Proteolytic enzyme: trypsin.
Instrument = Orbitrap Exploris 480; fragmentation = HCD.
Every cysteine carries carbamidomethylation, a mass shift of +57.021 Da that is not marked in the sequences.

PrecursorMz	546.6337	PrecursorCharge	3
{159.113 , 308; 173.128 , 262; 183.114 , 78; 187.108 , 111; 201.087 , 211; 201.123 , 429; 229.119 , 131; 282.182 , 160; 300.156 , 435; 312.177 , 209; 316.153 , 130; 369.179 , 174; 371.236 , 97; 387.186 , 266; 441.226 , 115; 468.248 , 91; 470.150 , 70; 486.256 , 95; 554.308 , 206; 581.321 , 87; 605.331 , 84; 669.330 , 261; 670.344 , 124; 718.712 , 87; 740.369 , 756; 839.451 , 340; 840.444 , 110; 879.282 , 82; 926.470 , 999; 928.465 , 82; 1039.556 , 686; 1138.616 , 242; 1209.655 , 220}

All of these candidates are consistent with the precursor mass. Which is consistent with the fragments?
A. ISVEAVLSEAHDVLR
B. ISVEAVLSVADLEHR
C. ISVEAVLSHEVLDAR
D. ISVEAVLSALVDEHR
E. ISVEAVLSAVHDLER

Choice B, ISVEAVLSVADLEHR. Looking at matched b and y ions, we get 7 for A, 12 for B, 7 for C, 9 for D and 8 for E.

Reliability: very high, 99%
Fragment ions: y8 926.470, y6 740.369, y9 1039.556, internal VEA 300.156, b2 201.123, y7 839.451, internal SV-CO 159.113, internal SVEA 387.186, a2 173.128, y5 669.330, y10 1138.616, y11 1209.655, internal EA 201.087, y2 312.177, y4 554.308, b3-H2O 282.182, internal VE 229.119, internal SVE 316.153, y3 441.226, internal SV 187.108, b6-H2O 581.321, y11^2+ 605.331, b2-H2O 183.114